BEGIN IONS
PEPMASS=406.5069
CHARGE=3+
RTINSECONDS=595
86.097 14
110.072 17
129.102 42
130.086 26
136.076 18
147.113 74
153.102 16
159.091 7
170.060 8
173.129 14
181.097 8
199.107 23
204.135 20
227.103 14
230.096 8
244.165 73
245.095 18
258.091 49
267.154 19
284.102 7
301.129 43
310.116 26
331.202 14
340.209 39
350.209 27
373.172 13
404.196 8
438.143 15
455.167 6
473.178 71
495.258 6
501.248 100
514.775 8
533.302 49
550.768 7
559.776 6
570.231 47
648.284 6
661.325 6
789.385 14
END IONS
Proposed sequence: YHGDPM[Oxidation]PC[Carbamidomethyl]PK
ID confidence: almost certain, 99%
Also possible: nothing close
Modifications: oxidation on M6 and carbamidomethylation on C8
Chemical formula: C52H76N14O16S2
Monoisotopic mass: 1216.5005 Da
Error: -1.3 ppm
Share of listed intensity explained: 66%
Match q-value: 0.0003
Protein match: Complement C1s subcomponent (C1S, P09871)
Peak assignments:
110.072 → imm(H)
129.102 → y1-H2O
130.086 → y1-NH3
136.076 → imm(Y)
147.113 → y1
230.096 → int PC[Carbamidomethyl]-CO
244.165 → y2
245.095 → int PM[Oxidation]
258.091 → int PC[Carbamidomethyl]
301.129 → b2
310.116 → int HGD
373.172 → y6(2+)
404.196 → y3
455.167 → b4-H2O
473.178 → b4
501.248 → y4
570.231 → b5
648.284 → y5

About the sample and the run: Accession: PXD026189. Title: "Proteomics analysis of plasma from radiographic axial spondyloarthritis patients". The biological source of the sample is Homo sapiens. Plasma depleted of six abundant proteins (Hu6 affinity cartridge), short SDS-PAGE migration, single band excised, trypsin digestion, label-free LC-MS/MS on Q Exactive HF. Conditions of this sample: material: depleted plasma; treatment: adalimumab; clinical group: axial spondyloarthritis, non-responder. Protein cleavage by trypsin. The instrument used was Q Exactive HF.